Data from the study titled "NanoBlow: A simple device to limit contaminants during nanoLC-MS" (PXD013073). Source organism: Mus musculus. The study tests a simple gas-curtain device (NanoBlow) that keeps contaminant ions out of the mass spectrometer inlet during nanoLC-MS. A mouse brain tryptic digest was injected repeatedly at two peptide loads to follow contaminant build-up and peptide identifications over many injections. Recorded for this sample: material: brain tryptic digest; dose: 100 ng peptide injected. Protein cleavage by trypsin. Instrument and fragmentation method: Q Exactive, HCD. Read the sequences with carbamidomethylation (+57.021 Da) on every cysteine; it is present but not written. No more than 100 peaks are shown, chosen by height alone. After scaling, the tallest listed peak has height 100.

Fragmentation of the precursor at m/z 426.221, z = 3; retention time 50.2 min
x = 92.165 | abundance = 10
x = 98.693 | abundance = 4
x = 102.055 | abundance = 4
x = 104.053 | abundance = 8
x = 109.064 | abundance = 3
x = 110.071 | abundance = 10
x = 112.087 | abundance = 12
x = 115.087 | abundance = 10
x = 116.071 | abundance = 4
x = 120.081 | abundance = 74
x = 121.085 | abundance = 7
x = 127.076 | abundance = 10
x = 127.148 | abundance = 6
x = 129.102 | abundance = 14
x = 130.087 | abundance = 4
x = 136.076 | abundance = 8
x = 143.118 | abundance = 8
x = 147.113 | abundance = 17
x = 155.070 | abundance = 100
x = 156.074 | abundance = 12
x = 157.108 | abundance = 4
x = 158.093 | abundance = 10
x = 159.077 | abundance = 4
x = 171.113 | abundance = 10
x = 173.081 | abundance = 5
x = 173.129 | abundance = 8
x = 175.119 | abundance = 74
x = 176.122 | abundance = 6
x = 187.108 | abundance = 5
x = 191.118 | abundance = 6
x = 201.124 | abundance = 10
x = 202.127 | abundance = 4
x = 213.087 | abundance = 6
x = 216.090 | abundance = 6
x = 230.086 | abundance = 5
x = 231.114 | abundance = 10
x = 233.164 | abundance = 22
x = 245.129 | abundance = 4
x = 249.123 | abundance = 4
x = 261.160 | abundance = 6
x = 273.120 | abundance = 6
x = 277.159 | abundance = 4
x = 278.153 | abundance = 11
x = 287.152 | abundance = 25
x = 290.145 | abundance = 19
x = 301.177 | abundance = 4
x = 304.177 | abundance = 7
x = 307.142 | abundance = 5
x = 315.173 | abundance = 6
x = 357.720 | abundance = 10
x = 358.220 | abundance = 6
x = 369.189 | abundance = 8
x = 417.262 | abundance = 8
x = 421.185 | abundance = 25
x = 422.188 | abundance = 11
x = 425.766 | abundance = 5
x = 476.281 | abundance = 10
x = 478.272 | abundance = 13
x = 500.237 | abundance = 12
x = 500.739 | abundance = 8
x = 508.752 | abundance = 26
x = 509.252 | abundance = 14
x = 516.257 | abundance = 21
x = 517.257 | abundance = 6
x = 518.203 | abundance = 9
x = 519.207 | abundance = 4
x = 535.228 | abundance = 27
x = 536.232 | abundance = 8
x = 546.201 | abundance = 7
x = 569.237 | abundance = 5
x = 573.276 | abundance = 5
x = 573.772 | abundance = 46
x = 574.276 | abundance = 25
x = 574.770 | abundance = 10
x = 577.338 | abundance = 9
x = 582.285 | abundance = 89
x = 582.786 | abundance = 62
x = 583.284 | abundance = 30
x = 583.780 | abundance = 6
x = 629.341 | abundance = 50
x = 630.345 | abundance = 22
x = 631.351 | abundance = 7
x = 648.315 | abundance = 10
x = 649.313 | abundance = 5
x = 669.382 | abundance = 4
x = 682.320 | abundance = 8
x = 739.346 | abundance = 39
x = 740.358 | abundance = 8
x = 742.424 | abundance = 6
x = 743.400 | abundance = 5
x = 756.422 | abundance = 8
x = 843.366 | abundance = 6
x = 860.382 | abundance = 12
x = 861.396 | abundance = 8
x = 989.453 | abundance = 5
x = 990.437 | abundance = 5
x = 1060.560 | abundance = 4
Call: LFRPDLNMDR
Conf.: 99%
Bonds covered: 8 of 9; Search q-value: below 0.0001; Neutral mass: 1275.641 Da; Stretches of unproven order: P4-D5
Marked peaks: 175.119 [y1], 290.145 [y2], 421.185 [y3], 535.228 [y4], 648.315 [y5], 508.752 [y8^2], 582.285 [y9^2], 261.160 [b2], 417.262 [b3], 629.341 [b5], 315.173 [b5^2], 742.424 [b6], 157.108 [y1-H2O], 158.093 [y1-NH3], 273.120 [y2-NH3], 518.203 [y4-NH3], 843.366 [y7-NH3], 500.237 [y8-NH3^2], 573.276 [y9-H2O^2], 573.772 [y9-NH3^2], 233.164 [a2], 213.087 [internal PD], 304.177 [internal FR], 369.189 [internal RPD], 516.257 [internal FRPD], 104.053 [imm(M)], 112.087 [imm(R-NH3)], 120.081 [imm(F)], 121.085 [imm(F) M+1], 176.122 [y1 M+1], 422.188 [y3 M+1], 500.739 [y8-NH3^2 M+1], 509.252 [y8^2 M+1], 517.257 [internal FRPD M+1], 519.207 [y4-NH3 M+1], 536.232 [y4 M+1], 574.276 [y9-NH3^2 M+1], 582.786 [y9^2 M+1], 583.284 [y9^2 M+2], 583.780 [y9^2 M+3], 630.345 [b5 M+1], 631.351 [b5 M+2], 649.313 [y5 M+1]